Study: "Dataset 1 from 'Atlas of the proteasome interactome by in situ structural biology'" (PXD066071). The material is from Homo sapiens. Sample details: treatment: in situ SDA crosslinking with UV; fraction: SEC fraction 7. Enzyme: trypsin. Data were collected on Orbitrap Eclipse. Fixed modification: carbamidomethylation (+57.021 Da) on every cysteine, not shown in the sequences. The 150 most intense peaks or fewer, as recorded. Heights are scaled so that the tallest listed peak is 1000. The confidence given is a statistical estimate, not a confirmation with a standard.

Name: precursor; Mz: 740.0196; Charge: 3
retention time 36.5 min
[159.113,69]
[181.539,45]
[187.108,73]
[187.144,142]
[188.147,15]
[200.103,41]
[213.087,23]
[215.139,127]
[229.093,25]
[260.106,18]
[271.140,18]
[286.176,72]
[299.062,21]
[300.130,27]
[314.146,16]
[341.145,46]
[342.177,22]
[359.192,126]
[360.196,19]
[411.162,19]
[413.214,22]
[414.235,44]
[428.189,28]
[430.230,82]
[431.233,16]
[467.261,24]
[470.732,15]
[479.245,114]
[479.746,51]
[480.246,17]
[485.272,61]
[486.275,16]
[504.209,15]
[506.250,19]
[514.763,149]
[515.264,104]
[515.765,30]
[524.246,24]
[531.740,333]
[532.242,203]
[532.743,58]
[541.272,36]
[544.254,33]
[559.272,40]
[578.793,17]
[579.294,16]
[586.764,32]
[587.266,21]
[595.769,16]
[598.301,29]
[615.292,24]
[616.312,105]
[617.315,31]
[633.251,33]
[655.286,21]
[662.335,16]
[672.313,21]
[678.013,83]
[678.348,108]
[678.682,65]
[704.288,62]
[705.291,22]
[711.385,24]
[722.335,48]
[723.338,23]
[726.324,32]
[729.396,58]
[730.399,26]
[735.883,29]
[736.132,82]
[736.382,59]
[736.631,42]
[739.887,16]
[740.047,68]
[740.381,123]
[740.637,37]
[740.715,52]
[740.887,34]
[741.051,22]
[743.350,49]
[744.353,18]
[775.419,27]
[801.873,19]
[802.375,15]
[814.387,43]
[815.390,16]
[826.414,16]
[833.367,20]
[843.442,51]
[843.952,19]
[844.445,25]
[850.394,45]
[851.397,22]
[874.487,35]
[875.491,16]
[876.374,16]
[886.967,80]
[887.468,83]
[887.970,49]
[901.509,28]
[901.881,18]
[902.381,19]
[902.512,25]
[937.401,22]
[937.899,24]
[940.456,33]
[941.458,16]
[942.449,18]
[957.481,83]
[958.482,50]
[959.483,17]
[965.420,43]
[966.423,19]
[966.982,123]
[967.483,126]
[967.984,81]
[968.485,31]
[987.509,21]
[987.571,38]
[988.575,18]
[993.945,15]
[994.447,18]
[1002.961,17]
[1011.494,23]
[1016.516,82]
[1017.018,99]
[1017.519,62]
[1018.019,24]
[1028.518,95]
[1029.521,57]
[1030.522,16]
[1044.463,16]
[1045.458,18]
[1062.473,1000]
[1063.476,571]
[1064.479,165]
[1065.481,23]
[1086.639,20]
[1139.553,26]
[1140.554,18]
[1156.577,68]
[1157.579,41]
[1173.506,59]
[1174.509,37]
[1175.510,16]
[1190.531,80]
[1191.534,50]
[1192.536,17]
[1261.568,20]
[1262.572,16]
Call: TLAQAMLNNAQPDQYEAPDK
Estimated probability: 0.99
Lower-ranked matches: nothing close
Elemental formula: C94H148N26O34S
Explained intensity: 62%
Bond coverage: 16 of 19
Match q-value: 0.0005
Protein match: Transportin-1 (TNPO1, Q92973)
Species: Homo sapiens
Neutral mass: 2217.037 Da
Order not fixed by the main ion series: T1-L2, P18-K20
Peak annotations:
a2 187.144
a2 13C 188.147
internal AQ 200.103
internal PD 213.087
b2 215.139
internal NN 229.093
internal AQA 271.140
b3 286.176
internal NNA 300.130
internal NAQ 314.146
internal QPD 341.145
internal LNN 342.177
y3 359.192
y3 13C 360.196
internal LNNA 413.214
b4 414.235
internal NNAQ 428.189
y4 430.230
y4 13C 431.233
b5-H2O 467.261
b5 485.272
b5 13C 486.275
internal PDQY 504.209
y9++ 531.740
y9++ 13C 532.242
y9++ 13C2 532.743
y5 559.272
y10-H2O++ 586.764
y10-H2O++ 13C 587.266
y10++ 595.769
b6-H2O 598.301
b6 616.312
b6 13C 617.315
internal PDQYE 633.251
internal PDQYEA 704.288
internal PDQYEA 13C 705.291
b7-H2O 711.385
y6 722.335
y6 13C 723.338
b7 729.396
b7 13C 730.399
y14++ 801.873
y14++ 13C 802.375
b8-NH3 826.414
y7-NH3 833.367
b8 843.442
b8 13C 844.445
y7 850.394
y7 13C 851.397
b9-NH3 940.456
b9-NH3 13C 941.458
b9 957.481
b9 13C 958.482
b9 13C2 959.483
y8 965.420
y8 13C 966.423
y18-NH3++ 993.945
y18-NH3++ 13C 994.447
b10-NH3 1011.494
b10 1028.518
b10 13C 1029.521
b10 13C2 1030.522
y9-H2O 1044.463
y9-H2O 13C 1045.458
y9 1062.473
y9 13C 1063.476
y9 13C2 1064.479
y9 13C3 1065.481
b11-NH3 1139.553
b11-NH3 13C 1140.554
b11 1156.577
b11 13C 1157.579
y10-NH3 1173.506
y10-NH3 13C 1174.509
y10-NH3 13C2 1175.510
y10 1190.531
y10 13C 1191.534
y10 13C2 1192.536
y11 1261.568
y11 13C 1262.572
Probably co-isolated: SVVCSDVEQQVIVIEEEKK [z=3] - b2 187.108, y5 662.335, y6 775.419, y7 874.487, b8 876.374, y8 987.571, y9 1086.639